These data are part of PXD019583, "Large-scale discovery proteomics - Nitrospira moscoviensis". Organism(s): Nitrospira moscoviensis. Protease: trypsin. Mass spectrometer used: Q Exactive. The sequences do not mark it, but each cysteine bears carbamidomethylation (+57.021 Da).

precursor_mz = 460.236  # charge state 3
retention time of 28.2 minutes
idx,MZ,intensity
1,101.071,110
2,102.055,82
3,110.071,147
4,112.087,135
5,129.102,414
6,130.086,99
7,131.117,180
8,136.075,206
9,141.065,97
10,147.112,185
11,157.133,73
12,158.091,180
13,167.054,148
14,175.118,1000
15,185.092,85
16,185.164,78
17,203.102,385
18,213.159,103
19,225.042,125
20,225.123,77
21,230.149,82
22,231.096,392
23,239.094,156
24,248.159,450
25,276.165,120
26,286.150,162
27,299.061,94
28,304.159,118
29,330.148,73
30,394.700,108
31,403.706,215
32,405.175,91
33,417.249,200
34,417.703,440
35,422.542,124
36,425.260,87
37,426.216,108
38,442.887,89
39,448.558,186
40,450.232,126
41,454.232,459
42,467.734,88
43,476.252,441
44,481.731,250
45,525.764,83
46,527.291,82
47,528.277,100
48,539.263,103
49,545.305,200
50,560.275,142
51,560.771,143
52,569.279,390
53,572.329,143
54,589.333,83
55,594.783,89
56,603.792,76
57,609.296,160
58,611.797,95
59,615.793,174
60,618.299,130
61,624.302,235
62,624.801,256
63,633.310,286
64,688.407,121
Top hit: IQSLKPEQIER and a calcium ion in place of two protons (+37.947 Da), position not fixed by the fragments 0.90
Fragment annotation: 175.118 y1 +R | 304.159 y2 +E | 417.249 y3 +I | 545.305 y4 +Q | 405.175 y6(2+) +PE(+37.95) | 525.764 y8(2+) +LK | 569.279 y9(2+) +S | 633.310 y10(2+) +Q | 422.542 y10(3+) | 417.703 b7(2+) | 481.731 b8(2+) +Q | 158.091 y1-NH3 | 286.150 y2-H2O | 527.291 y4-H2O | 528.277 y4-NH3 | 560.275 y9-H2O(2+) | 560.771 y9-NH3(2+) | 624.302 y10-H2O(2+) | 624.801 y10-NH3(2+) | 225.123 b2-NH3 | 454.232 precursor-H2O(3+) | 101.071 imm Q | 102.055 imm E | 112.087 imm R-NH3